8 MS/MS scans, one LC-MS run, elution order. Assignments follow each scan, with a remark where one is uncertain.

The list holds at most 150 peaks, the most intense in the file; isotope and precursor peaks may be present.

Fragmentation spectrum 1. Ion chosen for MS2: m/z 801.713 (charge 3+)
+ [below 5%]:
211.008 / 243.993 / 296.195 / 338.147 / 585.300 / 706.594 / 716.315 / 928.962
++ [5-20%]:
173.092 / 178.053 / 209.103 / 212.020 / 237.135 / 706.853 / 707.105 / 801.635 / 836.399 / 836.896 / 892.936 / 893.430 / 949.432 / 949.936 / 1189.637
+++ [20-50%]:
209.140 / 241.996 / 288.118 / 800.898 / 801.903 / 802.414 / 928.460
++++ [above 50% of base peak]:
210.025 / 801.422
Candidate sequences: {"TADMQAIATEGM(ox)SQGLDKDYLK with an M+1 precursor": "50%", "TADMQAIATEGM(ox)SQGLDKDYIK with an M+1 precursor": "10%", "other": "40%"}
Measured neutral mass: 2402.117 Da (M+1 peak)
Annotated peaks under the best match:
173.09 b2
288.12 b3
836.40 y15 2+
836.90 y15 2+ M+1
892.94 y16 2+
893.43 y16 2+ M+1
928.46 y17 2+
928.96 y17 2+ M+1

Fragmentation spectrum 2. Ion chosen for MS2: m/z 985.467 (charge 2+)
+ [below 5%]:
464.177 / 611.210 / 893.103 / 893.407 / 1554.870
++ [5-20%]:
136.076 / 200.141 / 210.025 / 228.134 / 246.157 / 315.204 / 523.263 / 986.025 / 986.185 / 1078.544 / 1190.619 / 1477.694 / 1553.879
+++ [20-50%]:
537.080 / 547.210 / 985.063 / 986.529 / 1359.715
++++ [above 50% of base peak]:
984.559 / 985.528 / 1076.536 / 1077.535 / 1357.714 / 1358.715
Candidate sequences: {"YGDQM(ox)PALPVLQYDDAR with an M+2 precursor": "85%", "other": "15%"}
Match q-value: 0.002 | Measured neutral mass: 1968.919 Da (M+2 peak) | Residues the ladder does not order: Y1-Q4, P6-L8, P9-D15, A16-R17
Annotated peaks:
136.08 immonium Y
246.16 y2
464.18 b4
611.21 b5
1076.54 y9
1077.54 y9 M+1
1078.54 y9 M+2
1357.71 y12
1358.72 y12 M+1
1359.72 y12 M+2

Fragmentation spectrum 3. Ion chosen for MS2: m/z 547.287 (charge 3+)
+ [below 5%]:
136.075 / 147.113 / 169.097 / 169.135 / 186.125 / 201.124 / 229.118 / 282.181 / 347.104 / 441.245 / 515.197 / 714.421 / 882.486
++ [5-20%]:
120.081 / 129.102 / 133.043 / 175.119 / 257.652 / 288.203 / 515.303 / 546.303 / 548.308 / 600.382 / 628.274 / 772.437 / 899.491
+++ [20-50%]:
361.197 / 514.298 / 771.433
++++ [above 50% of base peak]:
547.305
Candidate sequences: {"ADC(cam)PALLQGSLPELR": "99%"}
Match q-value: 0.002 | Measured neutral mass: 1638.839 Da | Residues the ladder does not order: A1-C3, P4-A5, S10-L11, P12-E13
Annotated peaks:
133.04 immonium C(cam)
169.10 int(PA)
175.12 y1
201.12 int(SL)
257.65 y4 2+
282.18 int(PAL)
288.20 y2
347.10 b3
441.25 y8-H2O 2+
514.30 y4
515.20 b5
515.30 y4 M+1
628.27 b6
714.42 y6
771.43 y7
772.44 y7 M+1
899.49 y8

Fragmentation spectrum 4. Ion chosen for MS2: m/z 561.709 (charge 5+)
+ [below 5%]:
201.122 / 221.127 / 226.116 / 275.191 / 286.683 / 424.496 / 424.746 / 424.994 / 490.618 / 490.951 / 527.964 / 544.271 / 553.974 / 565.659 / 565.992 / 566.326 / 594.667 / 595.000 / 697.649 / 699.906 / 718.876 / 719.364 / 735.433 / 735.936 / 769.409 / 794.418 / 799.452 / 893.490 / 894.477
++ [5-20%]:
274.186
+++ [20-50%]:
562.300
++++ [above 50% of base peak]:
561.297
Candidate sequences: {"SQSLHGLAVESPQASLELIRDALGRR with an M+1 precursor": "90%"}
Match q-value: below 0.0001 | Measured neutral mass: 2803.509 Da (M+1 peak) | Residues the ladder does not order: S1-A8, S15-D21, A22-R26
Annotated peaks:
286.68 y5 2+
490.62 y13 3+
490.95 y13 3+ M+1
565.66 y15 3+
565.99 y15 3+ M+1
566.33 y15 3+ M+2
594.67 y16 3+
595.00 y16 3+ M+1
699.91 y12 2+
735.43 y13 2+
735.94 y13 2+ M+1
794.42 b8
799.45 y14 2+
893.49 b9

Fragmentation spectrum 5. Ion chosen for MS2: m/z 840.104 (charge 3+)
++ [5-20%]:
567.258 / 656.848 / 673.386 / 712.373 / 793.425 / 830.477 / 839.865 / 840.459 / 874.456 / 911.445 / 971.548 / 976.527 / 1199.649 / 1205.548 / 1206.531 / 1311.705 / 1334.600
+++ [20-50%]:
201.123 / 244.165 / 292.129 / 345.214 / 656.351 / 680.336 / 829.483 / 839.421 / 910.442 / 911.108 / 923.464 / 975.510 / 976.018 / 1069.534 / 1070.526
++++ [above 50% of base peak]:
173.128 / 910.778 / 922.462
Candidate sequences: {"YQFQPPLPFSPGGEAAGVVAAVGEK with an M+2 precursor": "90%"}
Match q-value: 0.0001 | Measured neutral mass: 2517.290 Da (M+2 peak) | Residues the ladder does not order: Y1-Q2, F3-Q4, P5-L7, P8-S10, P11-E14, G17-V18, V19-K25
Annotated peaks:
292.13 b2
567.26 b4
656.35 y15 2+
656.85 y15 2+ M+1
673.39 y7
829.48 y9
874.46 b7
971.55 y11
975.51 y21 2+
976.02 y21 2+ M+1
976.53 y21 2+ M+2
1311.71 y15

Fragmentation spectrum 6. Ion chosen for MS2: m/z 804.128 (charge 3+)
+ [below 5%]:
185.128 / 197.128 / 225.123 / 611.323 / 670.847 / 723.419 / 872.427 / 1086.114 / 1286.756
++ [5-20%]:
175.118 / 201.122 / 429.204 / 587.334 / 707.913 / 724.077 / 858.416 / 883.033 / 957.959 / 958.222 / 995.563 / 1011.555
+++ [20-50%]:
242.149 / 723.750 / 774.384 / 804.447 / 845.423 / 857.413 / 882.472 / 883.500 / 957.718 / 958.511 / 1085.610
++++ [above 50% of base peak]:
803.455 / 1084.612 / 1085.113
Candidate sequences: {"LQPGITLRDLVHAIPYYAIQK with an M+1 precursor": "60%", "other": "40%"}
Measured neutral mass: 2409.362 Da (M+1 peak)
Annotated peaks:
225.12 b2-NH3
242.15 b2
707.91 b13 2+
882.47 y7
995.56 y8
1011.56 b18 2+
1084.61 y19 2+
1085.11 y19 2+ M+1
1085.61 y19 2+ M+2
1086.11 y19 2+ M+3

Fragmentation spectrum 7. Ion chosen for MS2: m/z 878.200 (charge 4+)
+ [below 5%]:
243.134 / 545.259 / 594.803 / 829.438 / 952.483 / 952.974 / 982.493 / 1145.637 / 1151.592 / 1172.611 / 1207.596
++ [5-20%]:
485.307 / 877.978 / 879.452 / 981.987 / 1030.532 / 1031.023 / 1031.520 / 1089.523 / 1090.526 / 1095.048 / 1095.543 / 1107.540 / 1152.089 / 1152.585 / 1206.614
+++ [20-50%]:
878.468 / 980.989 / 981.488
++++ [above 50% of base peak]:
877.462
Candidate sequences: {"GEQLLHPSGSTVLEVGDMLC(cam)VIGHEHNLPALGK with an M+2 precursor": "90%"}
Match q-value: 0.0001 | Measured neutral mass: 3508.771 Da (M+2 peak) | Residues the ladder does not order: G1-T11, D17-M18, L19-I22, G23-L28, P29-K33
Annotated peaks:
243.13 int(LE)
485.31 y5
545.26 b11-H2O 2+
594.80 b12-H2O 2+
829.44 y15 2+
952.48 y17 2+
980.99 y18 2+
981.49 y18 2+ M+1
981.99 y18 2+ M+2
982.49 y18 2+ M+3
1030.53 y19 2+
1089.52 b11-H2O
1090.53 b11-H2O M+1
1095.05 y20 2+
1095.54 y20 2+ M+1
1107.54 b11
1151.59 y21 2+
1152.09 y21 2+ M+1
1152.59 y21 2+ M+2
1172.61 y11
1206.61 b12

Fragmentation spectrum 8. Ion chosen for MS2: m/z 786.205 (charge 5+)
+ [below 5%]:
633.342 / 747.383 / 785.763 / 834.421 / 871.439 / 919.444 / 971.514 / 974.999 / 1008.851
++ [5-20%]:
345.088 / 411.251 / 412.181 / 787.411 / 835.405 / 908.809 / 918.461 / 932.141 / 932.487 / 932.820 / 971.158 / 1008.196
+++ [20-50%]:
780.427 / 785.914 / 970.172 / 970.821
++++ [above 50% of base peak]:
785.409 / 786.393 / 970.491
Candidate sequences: {"KGSGVVTAADIQLDHDVEIVNPDHVIANLASN(deam)GALNMK": "30%", "KGSGVVTAADIQLDHDVEIVNPDHVIANLASNGALNMK with an M+1 precursor": "15%", "KGSGVVTAADIQLDHDVEIVN(deam)PDHVIANLASNGALNMK": "5%", "KGSGVVTAADIQLDHDVEIVNPDHVIAN(deam)LASNGALNMK": "5%", "other": "45%"}
Measured neutral mass: 3925.989 Da
Annotated peaks under the best match:
633.34 y6
835.41 y8
918.46 b18 2+
932.14 b27 3+
970.17 b28 3+
975.00 b19 2+

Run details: Sample organism: Pseudomonas putida KT2440. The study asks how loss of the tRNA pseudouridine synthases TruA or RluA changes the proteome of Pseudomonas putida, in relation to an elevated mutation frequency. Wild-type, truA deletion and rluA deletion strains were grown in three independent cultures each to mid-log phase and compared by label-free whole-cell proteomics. Cells grown in M9 glucose + casamino acids to mid-log (OD580 ~1.0); whole-cell proteome trypsin digested; label-free LC-MS/MS on Agilent 1200 nanoLC with LTQ Orbitrap XL; MaxQuant/Perseus quantification. Sample conditions: strain: PaW85 (KT2440 isogenic); material: whole cells; genotype: truA deletion; medium: M9 glucose + casamino acids; time: mid-log phase. The digesting enzyme was trypsin. Instrument: LTQ Orbitrap XL.